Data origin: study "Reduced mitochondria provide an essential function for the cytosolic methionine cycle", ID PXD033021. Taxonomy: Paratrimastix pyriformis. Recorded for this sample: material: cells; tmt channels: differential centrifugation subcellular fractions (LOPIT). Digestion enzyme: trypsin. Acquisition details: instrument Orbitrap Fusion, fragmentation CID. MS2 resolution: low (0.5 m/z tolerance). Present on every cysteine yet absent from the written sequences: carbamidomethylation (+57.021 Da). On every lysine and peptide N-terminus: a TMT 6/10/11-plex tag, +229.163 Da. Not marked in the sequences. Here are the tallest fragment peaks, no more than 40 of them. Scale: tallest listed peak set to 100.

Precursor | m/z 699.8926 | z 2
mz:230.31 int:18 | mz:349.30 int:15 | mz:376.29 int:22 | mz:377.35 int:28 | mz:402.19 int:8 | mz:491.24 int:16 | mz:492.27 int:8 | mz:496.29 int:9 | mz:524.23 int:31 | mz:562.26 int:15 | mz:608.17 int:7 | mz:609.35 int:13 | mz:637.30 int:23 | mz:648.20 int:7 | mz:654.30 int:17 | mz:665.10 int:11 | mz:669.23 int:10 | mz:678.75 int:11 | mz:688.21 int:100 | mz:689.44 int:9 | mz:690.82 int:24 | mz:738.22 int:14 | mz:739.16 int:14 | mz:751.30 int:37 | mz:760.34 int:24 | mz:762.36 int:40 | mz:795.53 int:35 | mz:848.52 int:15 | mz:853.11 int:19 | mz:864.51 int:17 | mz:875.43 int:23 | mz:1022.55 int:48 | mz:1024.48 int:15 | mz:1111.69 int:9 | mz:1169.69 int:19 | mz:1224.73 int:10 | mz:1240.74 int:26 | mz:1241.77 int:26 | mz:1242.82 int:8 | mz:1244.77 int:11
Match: FFLGGLCSLR
Chance of being right: 0.99
Not ruled out: none found
Modifications: only the fixed ones; Share of listed intensity explained: 42%; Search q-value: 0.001; Protein match: NADH:flavin oxidoreductase (PAPYR_4020, A0ABQ8UNS5); Measured neutral mass: 1397.771 Da
Fragment annotation: a1 at 349.30, b1 at 377.35, a2 at 496.29, b2 at 524.23, a3 at 609.35, b3 at 637.30, y5 at 648.20, precursor-H2O++ at 690.82, b5 at 751.30, y7 at 762.36, b6 at 864.51, y8 at 875.43, y9 at 1022.55, b7 at 1024.48, b9 at 1224.73